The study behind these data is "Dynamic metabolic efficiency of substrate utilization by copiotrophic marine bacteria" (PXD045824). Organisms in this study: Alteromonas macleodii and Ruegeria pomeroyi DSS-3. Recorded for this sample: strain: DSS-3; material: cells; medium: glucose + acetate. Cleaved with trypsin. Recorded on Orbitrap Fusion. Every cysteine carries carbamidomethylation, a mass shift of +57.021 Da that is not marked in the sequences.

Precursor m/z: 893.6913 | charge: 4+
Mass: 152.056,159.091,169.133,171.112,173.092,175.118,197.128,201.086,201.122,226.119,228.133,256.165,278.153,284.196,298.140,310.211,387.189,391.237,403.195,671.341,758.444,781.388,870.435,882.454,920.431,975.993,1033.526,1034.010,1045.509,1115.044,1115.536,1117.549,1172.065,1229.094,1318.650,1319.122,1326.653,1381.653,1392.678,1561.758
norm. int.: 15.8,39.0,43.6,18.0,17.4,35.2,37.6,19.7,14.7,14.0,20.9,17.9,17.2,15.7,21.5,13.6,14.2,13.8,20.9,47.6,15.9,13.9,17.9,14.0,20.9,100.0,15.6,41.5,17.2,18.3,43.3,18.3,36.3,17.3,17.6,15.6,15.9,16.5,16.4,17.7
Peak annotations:
- y2 +MK, 278.153
- y3 +L, 391.237
- y16²⁺, 870.435
- y18²⁺ +PN, 975.993
- y19²⁺ +D, 1033.526
- y20²⁺ +Y, 1115.044
- y21²⁺ +N, 1172.065
- y24²⁺ +PVL, 1326.653
- b4, 387.189
- b9, 920.431
- b3-H2O, 298.140
- int. LAA, 256.165
- int. PVL, 310.211
- y20²⁺+i, 1115.536
Peptide call: VSEAPSFAMPVLNYDPNSLGAMAYRDLAAELMK (prob. 90%)
Modified residues: none | Elemental formula: C158H247N39O49S3 | Theoretical neutral mass: 3570.7197 Da | Precursor error: +4.6 ppm | Explained intensity: 39% | Bond coverage: 9 of 32 | Source protein: Chromosome partitioning protein ParA (parA, Q5LWF1) | Residues whose order the peaks leave open: V1-A4, P5-M9, P10-L12, P16-N17, S18-E30, M32-K33